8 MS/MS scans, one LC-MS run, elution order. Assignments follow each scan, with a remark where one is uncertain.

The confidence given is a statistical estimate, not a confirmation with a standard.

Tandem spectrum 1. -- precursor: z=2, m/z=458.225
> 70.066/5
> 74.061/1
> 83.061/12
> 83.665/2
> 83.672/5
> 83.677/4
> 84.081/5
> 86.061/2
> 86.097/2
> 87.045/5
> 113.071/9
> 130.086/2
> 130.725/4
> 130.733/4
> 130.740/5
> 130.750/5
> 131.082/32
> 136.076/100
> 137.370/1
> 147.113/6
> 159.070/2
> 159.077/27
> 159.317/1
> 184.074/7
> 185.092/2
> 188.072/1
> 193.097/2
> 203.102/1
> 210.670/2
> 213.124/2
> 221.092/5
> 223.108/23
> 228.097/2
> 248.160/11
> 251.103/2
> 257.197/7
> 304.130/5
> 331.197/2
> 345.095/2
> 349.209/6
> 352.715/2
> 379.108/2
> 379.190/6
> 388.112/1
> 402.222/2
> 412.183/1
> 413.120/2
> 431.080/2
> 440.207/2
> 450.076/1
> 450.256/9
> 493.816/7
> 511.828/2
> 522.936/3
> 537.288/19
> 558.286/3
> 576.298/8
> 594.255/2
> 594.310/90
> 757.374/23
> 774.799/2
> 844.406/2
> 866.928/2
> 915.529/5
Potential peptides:
- ASYGSTTTK, probability 0.99
Protein match: Sec1 family domain-containing protein 1 (SCFD1, Q8WVM8); Protein's organism: Homo sapiens
Ions assigned:
y_1: 147.113
y_2: 248.160
y_3: 349.209
y_4: 450.256
y_5: 537.288
y_6: 594.310
y_7: 757.374
y_7 2+: 379.190
y_8: 844.406
b_2: 159.077
y_1-NH3: 130.086
y_3-H2O: 331.197
y_6-H2O: 576.298
b_3-H2O: 304.130
a_2: 131.082
internal-TT-H2O: 185.092
internal-YG-CO: 193.097
internal-TT: 203.102
internal-YG: 221.092
internal-SY-CO: 223.108
internal-SY: 251.103
imm(T): 74.061
imm(K-NH3): 84.081
imm(Y): 136.076

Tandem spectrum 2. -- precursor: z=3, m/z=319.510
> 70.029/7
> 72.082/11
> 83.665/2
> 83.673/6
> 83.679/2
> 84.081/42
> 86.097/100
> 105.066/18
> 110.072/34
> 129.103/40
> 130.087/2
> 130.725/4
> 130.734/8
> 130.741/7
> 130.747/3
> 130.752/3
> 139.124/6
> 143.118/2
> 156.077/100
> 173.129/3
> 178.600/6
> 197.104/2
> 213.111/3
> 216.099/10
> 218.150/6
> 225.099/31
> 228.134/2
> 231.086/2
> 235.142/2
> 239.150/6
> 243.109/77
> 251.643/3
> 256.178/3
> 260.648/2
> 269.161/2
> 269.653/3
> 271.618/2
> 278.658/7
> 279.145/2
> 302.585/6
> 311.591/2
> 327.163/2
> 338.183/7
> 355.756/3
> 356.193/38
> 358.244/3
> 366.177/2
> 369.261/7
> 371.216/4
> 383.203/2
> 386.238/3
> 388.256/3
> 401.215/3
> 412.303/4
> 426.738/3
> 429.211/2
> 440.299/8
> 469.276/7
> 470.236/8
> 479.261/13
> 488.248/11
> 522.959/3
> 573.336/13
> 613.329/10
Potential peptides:
- SQKGSLISH, probability 0.99
Ions assigned:
y_1: 156.077
y_2: 243.109
y_3: 356.193
y_3 2+: 178.600
y_4: 469.276
y_4 2+: 235.142
y_5 2+: 278.658
y_6: 613.329
y_7 2+: 371.216
b_2: 216.099
b_4: 401.215
b_5: 488.248
y_2-H2O: 225.099
y_3-H2O: 338.183
y_5-H2O 2+: 269.653
b_3-NH3: 327.163
b_4-H2O: 383.203
b_5-H2O: 470.236
internal-KGSL: 386.238
imm(K-NH3): 84.081
imm(L/I): 86.097
imm(H): 110.072

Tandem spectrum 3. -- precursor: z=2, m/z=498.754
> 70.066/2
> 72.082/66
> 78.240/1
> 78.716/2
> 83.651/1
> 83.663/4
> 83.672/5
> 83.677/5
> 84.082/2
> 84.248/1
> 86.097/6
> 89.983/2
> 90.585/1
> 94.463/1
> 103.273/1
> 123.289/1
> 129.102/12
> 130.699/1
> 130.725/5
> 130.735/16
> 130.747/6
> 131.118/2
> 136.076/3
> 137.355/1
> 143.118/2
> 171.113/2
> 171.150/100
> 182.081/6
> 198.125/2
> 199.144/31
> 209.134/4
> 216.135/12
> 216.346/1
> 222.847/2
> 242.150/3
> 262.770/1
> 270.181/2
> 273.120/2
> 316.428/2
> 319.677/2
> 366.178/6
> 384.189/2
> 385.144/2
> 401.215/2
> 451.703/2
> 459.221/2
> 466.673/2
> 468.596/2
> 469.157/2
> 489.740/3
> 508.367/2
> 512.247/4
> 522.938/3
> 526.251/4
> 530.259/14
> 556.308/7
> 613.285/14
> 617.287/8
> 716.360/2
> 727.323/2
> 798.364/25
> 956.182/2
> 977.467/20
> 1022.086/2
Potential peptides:
- VVANSKESY, probability 0.99
Protein match: Large ribosomal subunit protein eL22 (RPL22, P35268); Protein's organism: Homo sapiens
Ions assigned:
y_1: 182.081
y_4: 526.251
y_5: 613.285
y_6: 727.323
y_7: 798.364
b_2: 199.144
b_3: 270.181
a_2: 171.150
internal-VA-CO: 143.118
internal-VA: 171.113
internal-SK-H2O: 198.125
internal-SK: 216.135
internal-ANS: 273.120
internal-ANSK: 401.215
internal-NSKE: 459.221
imm(V): 72.082
imm(K-NH3): 84.082
imm(Y): 136.076

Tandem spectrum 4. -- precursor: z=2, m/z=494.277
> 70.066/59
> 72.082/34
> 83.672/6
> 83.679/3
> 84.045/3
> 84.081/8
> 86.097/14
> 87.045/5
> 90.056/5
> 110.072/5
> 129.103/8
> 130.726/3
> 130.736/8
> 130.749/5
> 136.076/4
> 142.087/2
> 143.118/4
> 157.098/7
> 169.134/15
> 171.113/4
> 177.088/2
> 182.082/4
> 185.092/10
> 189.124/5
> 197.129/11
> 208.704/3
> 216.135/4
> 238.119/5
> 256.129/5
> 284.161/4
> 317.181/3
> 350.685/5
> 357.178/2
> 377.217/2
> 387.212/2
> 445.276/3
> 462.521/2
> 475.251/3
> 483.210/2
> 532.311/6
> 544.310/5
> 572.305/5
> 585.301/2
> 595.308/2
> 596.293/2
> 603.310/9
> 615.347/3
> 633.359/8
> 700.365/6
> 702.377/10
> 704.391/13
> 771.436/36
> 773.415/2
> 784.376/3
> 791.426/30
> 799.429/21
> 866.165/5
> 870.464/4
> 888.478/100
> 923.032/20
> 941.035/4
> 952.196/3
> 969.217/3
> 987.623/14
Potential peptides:
- VPSATSKGAVA, probability 0.99
Protein match: Aftiphilin (AFTPH, Q6ULP2); Protein's organism: Homo sapiens
Ions assigned:
y_1: 90.056
y_2: 189.124
y_4: 317.181
y_5: 445.276
y_6: 532.311
y_7: 633.359
y_8: 704.391
y_9: 791.426
y_10: 888.478
b_2: 197.129
b_3: 284.161
b_9: 799.429
y_2-H2O: 171.113
y_7-H2O: 615.347
y_9-H2O: 773.415
y_9-H2O 2+: 387.212
y_10-H2O: 870.464
a_2: 169.134
a_9: 771.436
internal-PS-CO: 157.098
internal-PS: 185.092
internal-SK: 216.135
internal-PSA-H2O: 238.119
internal-PSA: 256.129
internal-PSAT: 357.178
internal-PSATSK: 572.305
imm(P): 70.066
imm(V): 72.082
imm(K-NH3): 84.081

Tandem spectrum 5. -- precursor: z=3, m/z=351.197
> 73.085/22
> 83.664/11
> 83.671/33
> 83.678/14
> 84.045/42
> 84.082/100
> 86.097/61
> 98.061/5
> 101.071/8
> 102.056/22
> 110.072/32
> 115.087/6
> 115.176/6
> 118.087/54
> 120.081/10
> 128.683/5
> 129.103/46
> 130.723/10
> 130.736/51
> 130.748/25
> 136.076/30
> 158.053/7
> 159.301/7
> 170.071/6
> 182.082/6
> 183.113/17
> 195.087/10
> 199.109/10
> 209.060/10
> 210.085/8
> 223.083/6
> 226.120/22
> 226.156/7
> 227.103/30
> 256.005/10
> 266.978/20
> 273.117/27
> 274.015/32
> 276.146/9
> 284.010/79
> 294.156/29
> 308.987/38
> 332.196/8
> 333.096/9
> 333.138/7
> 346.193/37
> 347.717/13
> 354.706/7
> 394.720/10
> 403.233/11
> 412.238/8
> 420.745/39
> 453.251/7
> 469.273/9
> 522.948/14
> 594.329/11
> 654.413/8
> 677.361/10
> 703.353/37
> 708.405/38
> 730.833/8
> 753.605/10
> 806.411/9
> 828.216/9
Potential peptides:
- KPKEPQPEV, probability 0.90
Protein match: Monocarboxylate transporter 4 (SLC16A3, O15427); Protein's organism: Homo sapiens
Ions assigned:
y_1: 118.087
b_2: 226.156
b_6: 708.405
b_6 2+: 354.706
b_7 2+: 403.233
b_6-NH3 2+: 346.193
b_7-NH3 2+: 394.720
imm(E-H2O): 84.045
imm(K-NH3): 84.082
imm(Q): 101.071
imm(E): 102.056

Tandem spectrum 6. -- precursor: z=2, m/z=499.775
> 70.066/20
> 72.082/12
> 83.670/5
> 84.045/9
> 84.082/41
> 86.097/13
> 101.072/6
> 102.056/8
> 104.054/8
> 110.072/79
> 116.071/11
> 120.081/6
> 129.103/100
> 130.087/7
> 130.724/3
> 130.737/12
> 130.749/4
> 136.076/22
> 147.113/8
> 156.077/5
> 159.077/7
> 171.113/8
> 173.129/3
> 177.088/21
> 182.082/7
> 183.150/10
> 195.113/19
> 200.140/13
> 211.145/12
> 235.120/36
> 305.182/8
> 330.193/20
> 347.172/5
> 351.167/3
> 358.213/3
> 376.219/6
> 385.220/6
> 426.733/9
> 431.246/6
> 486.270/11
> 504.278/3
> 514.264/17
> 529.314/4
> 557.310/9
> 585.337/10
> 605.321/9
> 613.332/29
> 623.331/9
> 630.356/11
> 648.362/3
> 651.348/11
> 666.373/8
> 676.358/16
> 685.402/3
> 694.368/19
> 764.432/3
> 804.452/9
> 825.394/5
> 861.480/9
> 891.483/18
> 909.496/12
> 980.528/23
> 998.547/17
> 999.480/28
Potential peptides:
- HPLFQAKSA, probability 0.99
Protein match: Galactose-1-phosphate uridylyltransferase (GALT, P07902); Protein's organism: Homo sapiens
Ions assigned:
y_2: 177.088
y_3: 305.182
y_4: 376.219
y_5: 504.278
y_6: 651.348
y_7: 764.432
y_8: 861.480
y_8 2+: 431.246
b_2: 235.120
b_5: 623.331
b_6: 694.368
b_8: 909.496
y_2-H2O: 159.077
y_4-H2O: 358.213
y_5-H2O: 486.270
b_3-H2O: 330.193
b_5-H2O: 605.321
b_6-H2O: 676.358
b_7-H2O: 804.452
b_8-H2O: 891.483
a_6: 666.373
p: 998.547
internal-PL-CO: 183.150
internal-AK: 200.140
internal-PL: 211.145
internal-FQA: 347.172
internal-PLFQA: 557.310
internal-PLFQAK: 685.402
imm(P): 70.066
imm(Q-NH3): 84.045
imm(K-NH3): 84.082
imm(L/I): 86.097
imm(Q): 101.072
imm(H): 110.072
imm(F): 120.081

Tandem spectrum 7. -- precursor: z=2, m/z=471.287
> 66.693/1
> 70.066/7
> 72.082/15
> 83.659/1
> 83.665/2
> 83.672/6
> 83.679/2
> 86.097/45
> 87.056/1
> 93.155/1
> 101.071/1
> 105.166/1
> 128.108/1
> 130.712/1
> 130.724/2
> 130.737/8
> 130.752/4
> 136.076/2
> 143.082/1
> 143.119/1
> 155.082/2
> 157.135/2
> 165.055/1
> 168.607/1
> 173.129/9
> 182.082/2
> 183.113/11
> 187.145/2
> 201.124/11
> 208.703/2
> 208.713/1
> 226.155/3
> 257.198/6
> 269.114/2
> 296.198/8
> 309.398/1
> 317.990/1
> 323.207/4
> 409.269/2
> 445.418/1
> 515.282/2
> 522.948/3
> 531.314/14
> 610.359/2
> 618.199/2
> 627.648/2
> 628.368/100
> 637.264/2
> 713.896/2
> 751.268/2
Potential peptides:
- ISLPKGVVE, probability 0.30
- SLLEGKPVV, probability 0.15
Ions assigned (best match):
y_5: 531.314
y_6: 628.368
b_2: 201.124
y_6-H2O: 610.359
b_2-H2O: 183.113
b_3-H2O: 296.198
a_2: 173.129
internal-PK: 226.155
imm(P): 70.066
imm(V): 72.082
imm(L/I): 86.097

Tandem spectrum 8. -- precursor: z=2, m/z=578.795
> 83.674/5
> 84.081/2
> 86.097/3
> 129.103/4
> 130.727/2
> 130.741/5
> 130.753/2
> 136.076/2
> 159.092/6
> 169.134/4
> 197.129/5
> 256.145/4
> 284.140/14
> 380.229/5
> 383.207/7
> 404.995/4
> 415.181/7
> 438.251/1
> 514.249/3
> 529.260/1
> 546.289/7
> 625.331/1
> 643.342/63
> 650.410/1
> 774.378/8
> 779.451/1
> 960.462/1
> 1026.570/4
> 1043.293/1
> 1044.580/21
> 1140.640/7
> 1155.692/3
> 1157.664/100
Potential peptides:
- VPWMPPGKSSA, probability 0.99
Protein match: Outer dense fiber protein 2 (ODF2, Q5BJF6); Protein's organism: Homo sapiens
Ions assigned:
y_6: 546.289
y_7: 643.342
y_8: 774.378
y_9: 960.462
y_10 2+: 529.260
b_2: 197.129
b_3: 383.207
b_4: 514.249
y_7-H2O: 625.331
a_2: 169.134
internal-PPGK: 380.229
internal-PWM: 415.181
imm(K-NH3): 84.081
imm(W): 159.092

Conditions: The specimen is from Homo sapiens. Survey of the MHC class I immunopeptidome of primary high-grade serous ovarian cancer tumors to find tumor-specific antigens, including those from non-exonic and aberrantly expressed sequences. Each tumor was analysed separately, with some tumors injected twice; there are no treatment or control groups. Sample conditions: material: ovarian tumor tissue; clinical group: high-grade serous ovarian carcinoma; extract: MHC class I immunoprecipitated peptides (W6/32). No enzymatic digestion preceded the measurement of these peptides. Instrument = Q Exactive HF.